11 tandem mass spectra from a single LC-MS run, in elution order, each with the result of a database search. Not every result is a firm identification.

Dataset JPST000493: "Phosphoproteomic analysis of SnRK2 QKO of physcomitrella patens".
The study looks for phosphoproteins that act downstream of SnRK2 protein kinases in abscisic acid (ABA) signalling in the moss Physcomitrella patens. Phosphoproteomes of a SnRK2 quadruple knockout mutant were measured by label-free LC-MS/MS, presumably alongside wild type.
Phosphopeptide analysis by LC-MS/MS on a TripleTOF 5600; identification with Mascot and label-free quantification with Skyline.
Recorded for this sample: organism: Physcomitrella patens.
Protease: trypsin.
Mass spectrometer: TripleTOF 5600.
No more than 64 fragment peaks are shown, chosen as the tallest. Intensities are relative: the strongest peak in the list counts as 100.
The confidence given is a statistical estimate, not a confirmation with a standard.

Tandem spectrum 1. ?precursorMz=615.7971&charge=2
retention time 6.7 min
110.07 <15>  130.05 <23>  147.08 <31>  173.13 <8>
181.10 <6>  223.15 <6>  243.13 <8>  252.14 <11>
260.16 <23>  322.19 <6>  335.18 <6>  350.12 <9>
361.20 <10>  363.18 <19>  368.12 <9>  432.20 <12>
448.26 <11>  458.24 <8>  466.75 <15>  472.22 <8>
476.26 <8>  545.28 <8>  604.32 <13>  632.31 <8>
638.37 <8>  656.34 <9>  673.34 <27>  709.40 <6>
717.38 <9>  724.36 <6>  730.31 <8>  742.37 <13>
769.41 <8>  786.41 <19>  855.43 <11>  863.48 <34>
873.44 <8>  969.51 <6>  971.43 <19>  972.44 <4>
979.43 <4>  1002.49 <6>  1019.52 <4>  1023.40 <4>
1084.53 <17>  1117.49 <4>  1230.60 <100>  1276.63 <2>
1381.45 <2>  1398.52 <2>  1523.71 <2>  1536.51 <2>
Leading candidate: LSS[Phospho]PGAHLQIQ (prob. 85%); LS[Phospho]SPGAHLQIQ (prob. 10%)
The peaks do not settle the modification site.
Molecular formula: C50H84N15O19P; Monoisotopic mass: 1229.5806 Da; Error: -0.7 ppm; Neutral mass: 1229.580 Da
Fragment annotation under the best match:
| m/z | ion |
|---|---|
| 147.08 | y1+ |
| 260.16 | y2+ |
| 638.37 | y5+ |
| 709.40 | y6+ |
| 863.48 | y8+ |
| 1117.49 | y10+ |
| 368.12 | b3+ |
| 730.31 | b7+ |
| 971.43 | b9+ |
| 1084.53 | b10+ |
| 130.05 | y1-NH3+ |
| 243.13 | y2-NH3+ |
| 466.75 | y9-H3PO4++ |
| 1019.52 | y10-H3PO4+ |
| 632.31 | b7-H3PO4+ |
| 873.44 | b9-H3PO4+ |
| 173.13 | a2+ |
| 1230.60 | precursor+ |
| 322.19 | int. AHL |
| 363.18 | int. PGAH |
| 604.32 | int. PGAHLQ |
| 110.07 | Imm-H |

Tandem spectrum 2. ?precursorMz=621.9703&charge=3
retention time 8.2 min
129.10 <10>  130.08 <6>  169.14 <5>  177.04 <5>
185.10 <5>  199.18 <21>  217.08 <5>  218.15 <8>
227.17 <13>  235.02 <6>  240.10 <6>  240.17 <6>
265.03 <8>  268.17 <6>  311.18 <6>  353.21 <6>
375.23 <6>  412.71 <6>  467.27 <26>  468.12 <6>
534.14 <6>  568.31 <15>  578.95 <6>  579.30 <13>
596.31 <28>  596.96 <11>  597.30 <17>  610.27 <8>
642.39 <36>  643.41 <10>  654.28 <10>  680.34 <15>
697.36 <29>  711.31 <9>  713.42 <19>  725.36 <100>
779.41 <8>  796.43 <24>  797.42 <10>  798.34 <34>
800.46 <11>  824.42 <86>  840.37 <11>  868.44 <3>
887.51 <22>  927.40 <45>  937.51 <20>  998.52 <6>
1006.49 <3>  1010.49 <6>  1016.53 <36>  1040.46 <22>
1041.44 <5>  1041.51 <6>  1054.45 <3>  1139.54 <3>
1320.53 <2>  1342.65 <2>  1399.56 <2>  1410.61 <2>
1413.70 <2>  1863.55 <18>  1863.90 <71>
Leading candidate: RPVNEEVISTC[Glutathione]LAK (prob. 85%)
Molecular formula: C76H130N22O28S2; Monoisotopic mass: 1862.8866 Da; Error: +1.3 ppm; Neutral mass: 1862.889 Da
Fragment annotation:
| m/z | ion |
|---|---|
| 218.15 | y2+ |
| 840.37 | y5+ |
| 927.40 | y6+ |
| 1040.46 | y7+ |
| 1139.54 | y8+ |
| 467.27 | b4+ |
| 596.31 | b5+ |
| 725.36 | b6+ |
| 824.42 | b7+ |
| 412.71 | b7++ |
| 937.51 | b8+ |
| 130.08 | y1-NH3+ |
| 697.36 | a6+ |
| 796.43 | a7+ |
| 1863.90 | precursor+ |

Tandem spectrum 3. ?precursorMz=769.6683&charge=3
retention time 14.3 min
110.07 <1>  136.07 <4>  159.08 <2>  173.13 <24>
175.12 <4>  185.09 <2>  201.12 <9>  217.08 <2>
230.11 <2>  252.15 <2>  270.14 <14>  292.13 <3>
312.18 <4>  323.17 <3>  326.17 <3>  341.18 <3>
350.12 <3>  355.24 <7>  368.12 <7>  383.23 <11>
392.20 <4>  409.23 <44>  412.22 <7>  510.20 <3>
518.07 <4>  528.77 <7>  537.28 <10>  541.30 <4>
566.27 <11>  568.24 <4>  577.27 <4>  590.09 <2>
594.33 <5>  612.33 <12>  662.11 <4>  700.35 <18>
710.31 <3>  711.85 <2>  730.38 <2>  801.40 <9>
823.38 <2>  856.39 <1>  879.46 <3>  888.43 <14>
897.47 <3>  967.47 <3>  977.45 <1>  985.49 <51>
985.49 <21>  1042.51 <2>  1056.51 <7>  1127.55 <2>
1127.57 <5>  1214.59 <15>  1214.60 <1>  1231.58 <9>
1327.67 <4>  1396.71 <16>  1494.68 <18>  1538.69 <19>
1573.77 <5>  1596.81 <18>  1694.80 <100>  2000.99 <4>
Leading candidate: VM[Oxidation]ERS[Phospho]IS[Phospho]LSAAPSTYQPHR picked at isotope +1 (prob. 90%)
Molecular formula: C91H150N28O36P2S; Monoisotopic mass: 2304.9963 Da; Neutral mass: 2305.983 Da (M+1 peak)
Fragment annotation:
| m/z | ion |
|---|---|
| 175.12 | y1+ |
| 312.18 | y2+ |
| 409.23 | y3+ |
| 537.28 | y4+ |
| 700.35 | y5+ |
| 801.40 | y6+ |
| 888.43 | y7+ |
| 985.49 | y8+ |
| 1056.51 | y9+ |
| 528.77 | y9++ |
| 1127.55 | y10+ |
| 1214.59 | y11+ |
| 1327.67 | y12+ |
| 1494.68 | y13+ |
| 392.20 | y3-NH3+ |
| 967.47 | y8-H2O+ |
| 1396.71 | y13-H3PO4+ |
| 230.11 | int. SAA |
| 368.12 | int. S[Phospho]LS |
| 577.27 | int. PSTYQ |
| 110.07 | Imm-H |
| 136.07 | Imm-Y |

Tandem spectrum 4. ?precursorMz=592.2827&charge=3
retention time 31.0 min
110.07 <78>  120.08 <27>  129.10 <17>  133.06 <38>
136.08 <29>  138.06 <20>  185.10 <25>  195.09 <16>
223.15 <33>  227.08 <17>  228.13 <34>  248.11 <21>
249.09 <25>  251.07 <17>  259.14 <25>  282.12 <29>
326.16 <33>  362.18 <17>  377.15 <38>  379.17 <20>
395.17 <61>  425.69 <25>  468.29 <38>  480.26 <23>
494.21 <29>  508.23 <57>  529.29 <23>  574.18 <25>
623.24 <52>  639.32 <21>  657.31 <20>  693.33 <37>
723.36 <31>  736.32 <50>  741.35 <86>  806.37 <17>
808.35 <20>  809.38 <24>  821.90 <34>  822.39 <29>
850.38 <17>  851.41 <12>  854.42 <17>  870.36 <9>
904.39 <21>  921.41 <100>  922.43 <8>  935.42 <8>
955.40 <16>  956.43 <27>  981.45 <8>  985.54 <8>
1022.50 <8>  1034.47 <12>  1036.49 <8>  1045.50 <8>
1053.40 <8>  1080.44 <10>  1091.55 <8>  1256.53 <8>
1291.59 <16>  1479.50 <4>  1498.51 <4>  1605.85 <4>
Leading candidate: DPSGHEINALEQHITN (prob. 99%)
Molecular formula: C74H115N23O28; Monoisotopic mass: 1773.8282 Da; Error: -1.1 ppm; Neutral mass: 1773.826 Da
Fragment annotation:
| m/z | ion |
|---|---|
| 133.06 | y1+ |
| 741.35 | y6+ |
| 494.21 | b5+ |
| 623.24 | b6+ |
| 736.32 | b7+ |
| 850.38 | b8+ |
| 425.69 | b8++ |
| 921.41 | b9+ |
| 1291.59 | b12+ |
| 821.90 | b15++ |
| 723.36 | y6-H2O+ |
| 1022.50 | y9-NH3+ |
| 904.39 | b9-NH3+ |
| 395.17 | int. EQH |
| 480.26 | int. QHIT |
| 110.07 | Imm-H |

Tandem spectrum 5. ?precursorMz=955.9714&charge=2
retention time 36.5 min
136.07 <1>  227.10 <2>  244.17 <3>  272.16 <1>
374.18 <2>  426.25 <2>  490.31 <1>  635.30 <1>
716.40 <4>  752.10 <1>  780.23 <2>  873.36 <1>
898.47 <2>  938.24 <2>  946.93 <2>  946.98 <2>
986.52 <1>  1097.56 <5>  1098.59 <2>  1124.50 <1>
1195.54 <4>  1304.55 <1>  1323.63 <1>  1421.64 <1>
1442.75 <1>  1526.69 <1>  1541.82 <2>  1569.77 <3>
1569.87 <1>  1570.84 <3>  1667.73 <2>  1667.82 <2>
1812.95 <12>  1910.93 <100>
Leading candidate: RSLSGST[Phospho]LNAGAPEFVPK (prob. 40%); RSLS[Phospho]GSTLNAGAPEFVPK (prob. 25%); RS[Phospho]LSGSTLNAGAPEFVPK (prob. 10%); RSLSGS[Phospho]TLNAGAPEFVPK (prob. 10%)
The peaks do not settle the modification site.
Neutral mass: 1909.928 Da
Fragment annotation under the best match:
| m/z | ion |
|---|---|
| 244.17 | y2+ |
| 490.31 | y4+ |
| 716.40 | y6+ |
| 1323.63 | y12+ |
| 1667.82 | y16+ |
| 1124.50 | b11+ |
| 1195.54 | b12+ |
| 1421.64 | b14+ |
| 426.25 | b4-H2O+ |
| 898.47 | b9-H3PO4+ |
| 1097.56 | b12-H3PO4+ |
| 1569.77 | b16-H3PO4+ |
| 946.98 | precursor-H2O++ |
| 1910.93 | precursor+ |

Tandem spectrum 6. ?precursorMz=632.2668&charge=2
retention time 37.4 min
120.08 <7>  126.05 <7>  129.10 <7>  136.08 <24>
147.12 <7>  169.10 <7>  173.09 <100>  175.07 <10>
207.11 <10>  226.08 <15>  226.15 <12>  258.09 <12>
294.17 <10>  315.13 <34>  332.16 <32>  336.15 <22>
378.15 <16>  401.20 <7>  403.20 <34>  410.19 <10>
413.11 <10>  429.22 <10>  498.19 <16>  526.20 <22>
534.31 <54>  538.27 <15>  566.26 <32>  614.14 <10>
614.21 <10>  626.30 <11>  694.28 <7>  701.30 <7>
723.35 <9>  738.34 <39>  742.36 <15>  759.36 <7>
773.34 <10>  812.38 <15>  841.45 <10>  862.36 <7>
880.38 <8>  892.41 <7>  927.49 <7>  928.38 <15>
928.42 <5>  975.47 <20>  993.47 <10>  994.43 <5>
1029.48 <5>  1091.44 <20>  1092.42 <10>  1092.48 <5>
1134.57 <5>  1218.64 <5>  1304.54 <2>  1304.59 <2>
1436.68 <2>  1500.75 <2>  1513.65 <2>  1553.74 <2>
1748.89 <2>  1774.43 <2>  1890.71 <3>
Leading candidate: SSS[Phospho]AIPAYAYPG (prob. 90%); S[Phospho]SSAIPAYAYPG (prob. 5%)
The peaks do not settle the modification site.
Molecular formula: C54H79N12O21P; Monoisotopic mass: 1262.5220 Da; Error: -2.4 ppm; Neutral mass: 1262.519 Da
Fragment annotation under the best match:
| m/z | ion |
|---|---|
| 173.09 | y2+ |
| 336.15 | y3+ |
| 738.34 | y7+ |
| 175.07 | b2+ |
| 413.11 | b4+ |
| 694.28 | b7+ |
| 928.38 | b9+ |
| 1091.44 | b10+ |
| 315.13 | b4-H3PO4+ |
| 759.36 | b8-H3PO4+ |
| 993.47 | b10-H3PO4+ |
| 332.16 | int. PAY |
| 403.20 | int. PAYA |
| 566.26 | int. PAYAY |
| 136.08 | Imm-Y |

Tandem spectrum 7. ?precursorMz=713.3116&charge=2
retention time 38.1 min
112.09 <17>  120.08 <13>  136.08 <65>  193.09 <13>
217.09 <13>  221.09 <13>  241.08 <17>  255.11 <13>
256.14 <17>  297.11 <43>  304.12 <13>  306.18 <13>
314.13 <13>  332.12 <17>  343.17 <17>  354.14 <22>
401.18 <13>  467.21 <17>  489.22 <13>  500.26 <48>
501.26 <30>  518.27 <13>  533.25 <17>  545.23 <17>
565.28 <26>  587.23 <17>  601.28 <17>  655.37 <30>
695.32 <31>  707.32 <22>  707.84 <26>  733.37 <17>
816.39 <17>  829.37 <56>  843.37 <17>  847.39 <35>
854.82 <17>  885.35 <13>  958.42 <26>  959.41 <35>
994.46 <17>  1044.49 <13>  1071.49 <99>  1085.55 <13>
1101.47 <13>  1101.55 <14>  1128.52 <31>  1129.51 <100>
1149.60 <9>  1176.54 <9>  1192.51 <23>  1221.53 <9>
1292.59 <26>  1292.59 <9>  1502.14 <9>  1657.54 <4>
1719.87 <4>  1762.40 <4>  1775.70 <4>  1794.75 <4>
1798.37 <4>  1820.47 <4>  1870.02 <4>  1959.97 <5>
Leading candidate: EENTAWDIGIYD (prob. 30%)
Neutral mass: 1424.609 Da
Fragment annotation:
| m/z | ion |
|---|---|
| 297.11 | y2+ |
| 467.21 | y4+ |
| 695.32 | y6+ |
| 545.23 | b5+ |
| 959.41 | b8+ |
| 1129.51 | b10+ |
| 1292.59 | b11+ |
| 241.08 | b2-H2O+ |
| 136.08 | Imm-Y |

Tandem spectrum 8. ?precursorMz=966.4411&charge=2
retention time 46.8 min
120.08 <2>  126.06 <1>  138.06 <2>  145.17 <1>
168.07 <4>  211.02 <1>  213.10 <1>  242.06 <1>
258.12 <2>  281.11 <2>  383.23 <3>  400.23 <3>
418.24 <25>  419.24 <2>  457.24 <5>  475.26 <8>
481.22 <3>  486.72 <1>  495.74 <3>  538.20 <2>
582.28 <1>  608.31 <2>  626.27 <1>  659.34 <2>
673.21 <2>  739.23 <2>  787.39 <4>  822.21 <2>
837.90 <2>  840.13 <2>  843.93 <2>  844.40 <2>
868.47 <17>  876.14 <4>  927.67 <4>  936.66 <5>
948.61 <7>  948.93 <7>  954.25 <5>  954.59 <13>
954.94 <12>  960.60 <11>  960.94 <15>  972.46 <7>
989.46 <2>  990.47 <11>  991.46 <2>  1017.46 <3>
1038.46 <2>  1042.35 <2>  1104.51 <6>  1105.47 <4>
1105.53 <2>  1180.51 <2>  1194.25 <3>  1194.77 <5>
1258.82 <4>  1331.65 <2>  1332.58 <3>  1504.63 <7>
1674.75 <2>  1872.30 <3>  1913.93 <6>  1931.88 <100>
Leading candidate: WAGLGN[Deamidated]DISDDQQDIQR (prob. 65%)
Neutral mass: 1930.868 Da
Fragment annotation:
| m/z | ion |
|---|---|
| 659.34 | y5+ |
| 787.39 | y6+ |
| 1017.46 | y8+ |
| 1332.58 | y11+ |
| 1504.63 | y13+ |
| 1674.75 | y15+ |
| 258.12 | b2+ |

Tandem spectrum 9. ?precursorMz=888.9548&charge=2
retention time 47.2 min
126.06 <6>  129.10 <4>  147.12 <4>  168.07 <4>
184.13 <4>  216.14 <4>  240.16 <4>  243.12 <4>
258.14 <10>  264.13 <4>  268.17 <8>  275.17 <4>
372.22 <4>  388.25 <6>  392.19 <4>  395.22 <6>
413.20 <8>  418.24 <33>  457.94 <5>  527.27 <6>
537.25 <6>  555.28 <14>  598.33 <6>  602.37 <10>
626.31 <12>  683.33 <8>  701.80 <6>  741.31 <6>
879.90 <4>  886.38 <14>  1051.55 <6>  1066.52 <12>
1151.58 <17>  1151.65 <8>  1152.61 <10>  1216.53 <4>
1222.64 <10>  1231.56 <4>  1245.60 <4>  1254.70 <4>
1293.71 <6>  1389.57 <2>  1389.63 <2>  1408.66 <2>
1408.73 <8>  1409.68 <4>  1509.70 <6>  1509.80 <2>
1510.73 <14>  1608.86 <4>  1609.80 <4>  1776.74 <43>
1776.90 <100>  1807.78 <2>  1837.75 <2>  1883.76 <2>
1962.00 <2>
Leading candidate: APVTDAAGEDTFTIIQK (prob. 85%)
Molecular formula: C78H125N19O28; Monoisotopic mass: 1775.8941 Da; Error: +0.5 ppm; Neutral mass: 1775.895 Da
Fragment annotation:
| m/z | ion |
|---|---|
| 147.12 | y1+ |
| 275.17 | y2+ |
| 388.25 | y3+ |
| 1151.58 | y10+ |
| 1222.64 | y11+ |
| 555.28 | b6+ |
| 626.31 | b7+ |
| 683.33 | b8+ |
| 1389.63 | b14+ |
| 129.10 | y1-H2O+ |
| 258.14 | y2-NH3+ |
| 1776.90 | precursor+ |

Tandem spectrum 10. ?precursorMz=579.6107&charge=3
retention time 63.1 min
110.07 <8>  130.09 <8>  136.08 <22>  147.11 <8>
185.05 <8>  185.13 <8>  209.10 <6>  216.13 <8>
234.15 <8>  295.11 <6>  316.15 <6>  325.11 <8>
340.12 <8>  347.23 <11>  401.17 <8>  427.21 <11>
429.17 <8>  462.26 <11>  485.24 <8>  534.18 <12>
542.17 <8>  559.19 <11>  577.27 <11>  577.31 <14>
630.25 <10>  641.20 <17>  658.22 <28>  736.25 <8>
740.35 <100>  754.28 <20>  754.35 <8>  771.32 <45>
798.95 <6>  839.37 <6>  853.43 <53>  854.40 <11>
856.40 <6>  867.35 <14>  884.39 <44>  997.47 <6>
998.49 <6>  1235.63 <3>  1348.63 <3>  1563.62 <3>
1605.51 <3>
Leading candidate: DNGM[Oxidation]H[Oxidation]ALIIYDDLSK (prob. 70%)
Neutral mass: 1735.810 Da
Fragment annotation:
| m/z | ion |
|---|---|
| 147.11 | y1+ |
| 234.15 | y2+ |
| 347.23 | y3+ |
| 462.26 | y4+ |
| 740.35 | y6+ |
| 853.43 | y7+ |
| 427.21 | y7++ |
| 658.22 | b6+ |
| 771.32 | b7+ |
| 884.39 | b8+ |
| 997.47 | b9+ |
| 130.09 | y1-NH3+ |
| 216.13 | y2-H2O+ |
| 641.20 | b6-NH3+ |
| 754.28 | b7-NH3+ |
| 867.35 | b8-NH3+ |
| 185.13 | int. AL |
| 316.15 | int. DLS |
| 110.07 | Imm-H |
| 136.08 | Imm-Y |

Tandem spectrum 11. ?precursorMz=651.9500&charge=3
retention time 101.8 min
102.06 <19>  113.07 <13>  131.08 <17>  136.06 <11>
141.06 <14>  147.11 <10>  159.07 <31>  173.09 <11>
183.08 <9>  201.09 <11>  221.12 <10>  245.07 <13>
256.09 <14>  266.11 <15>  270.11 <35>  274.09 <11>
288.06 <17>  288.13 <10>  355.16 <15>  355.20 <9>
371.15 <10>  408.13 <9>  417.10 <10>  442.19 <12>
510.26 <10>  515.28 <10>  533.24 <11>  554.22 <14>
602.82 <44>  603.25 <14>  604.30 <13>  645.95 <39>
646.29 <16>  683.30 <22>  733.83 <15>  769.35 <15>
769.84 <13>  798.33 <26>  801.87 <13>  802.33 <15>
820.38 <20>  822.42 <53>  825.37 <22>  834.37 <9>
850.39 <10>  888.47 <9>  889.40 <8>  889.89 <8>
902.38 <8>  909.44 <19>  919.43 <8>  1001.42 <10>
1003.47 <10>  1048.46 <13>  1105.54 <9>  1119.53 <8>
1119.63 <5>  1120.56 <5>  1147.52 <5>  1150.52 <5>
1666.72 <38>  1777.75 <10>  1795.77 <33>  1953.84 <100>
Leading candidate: GTEATAM[Oxidation]DIVEHC[Glutathione]KK (prob. 25%)
Neutral mass: 1952.828 Da
Fragment annotation:
| m/z | ion |
|---|---|
| 147.11 | y1+ |
| 1048.46 | y6+ |
| 798.33 | y11++ |
| 1666.72 | y12+ |
| 1795.77 | y13+ |
| 159.07 | b2+ |
| 802.33 | y4-H2O+ |
| 825.37 | y12-NH3++ |
| 1777.75 | y13-H2O+ |
| 889.40 | y13-H2O++ |
| 889.89 | y13-NH3++ |
| 270.11 | b3-H2O+ |
| 442.19 | b5-H2O+ |
| 131.08 | a2+ |
| 645.95 | precursor-H2O+++ |
| 1953.84 | precursor+ |
| 102.06 | Imm-E |